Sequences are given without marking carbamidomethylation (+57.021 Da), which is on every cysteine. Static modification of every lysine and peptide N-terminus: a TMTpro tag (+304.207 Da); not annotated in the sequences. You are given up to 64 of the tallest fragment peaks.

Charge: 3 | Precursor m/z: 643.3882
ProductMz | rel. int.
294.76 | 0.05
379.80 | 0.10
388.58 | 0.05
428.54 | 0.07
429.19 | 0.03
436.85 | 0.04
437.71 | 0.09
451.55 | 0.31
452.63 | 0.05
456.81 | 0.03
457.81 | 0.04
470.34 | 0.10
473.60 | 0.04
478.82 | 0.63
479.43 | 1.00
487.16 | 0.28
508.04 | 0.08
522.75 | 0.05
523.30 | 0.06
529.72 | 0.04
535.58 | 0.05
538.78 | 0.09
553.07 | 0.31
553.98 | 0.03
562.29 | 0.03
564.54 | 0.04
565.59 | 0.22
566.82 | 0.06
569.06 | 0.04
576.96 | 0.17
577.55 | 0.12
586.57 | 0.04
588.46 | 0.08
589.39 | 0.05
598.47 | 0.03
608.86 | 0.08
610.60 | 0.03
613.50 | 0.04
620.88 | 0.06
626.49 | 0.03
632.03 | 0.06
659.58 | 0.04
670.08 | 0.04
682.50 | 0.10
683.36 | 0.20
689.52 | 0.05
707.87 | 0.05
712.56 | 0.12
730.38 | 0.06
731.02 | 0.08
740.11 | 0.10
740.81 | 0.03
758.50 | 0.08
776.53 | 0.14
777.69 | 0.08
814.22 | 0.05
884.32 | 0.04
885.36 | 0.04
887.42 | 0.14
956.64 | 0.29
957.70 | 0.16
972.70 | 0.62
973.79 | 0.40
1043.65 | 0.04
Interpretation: AITVSPVPFFNK
ID confidence: 99%
Not ruled out: none close
Modified residues: only the fixed ones
Formula: C80[13C]14H148N16[15N]4O22
Precursor error: -0.0 ppm
Explained intensity: 48%
Taxon: Mus musculus
Order not fixed by the main ion series: A1-T3, P8-F9
Annotated peaks: y1 +K = 451.55, y2 +N = 565.59, y3 +F = 712.56, y5 +PF = 956.64, y5 2+ = 478.82, y7 2+ +PV = 576.96, y9 2+ +VS = 670.08, b4 = 689.52, b5 +S = 776.53, b6 2+ +P = 437.71, b7 +V = 972.70, b7 2+ = 487.16, b10 2+ +PFF = 682.50, y1 isotope = 452.63, b5 isotope = 777.69, y5 isotope = 957.70, b7 isotope = 973.79

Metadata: This one is from Mus musculus. The sample: material: retina; mixed conditions: nine mouse strains at 4, 12 and 18 months, both sexes, plus pooled carrier channel. The peptides come from proteins digested with trypsin. Spectra from Orbitrap Eclipse, fragmentation method CID. MS2 resolution: low (0.5 m/z tolerance).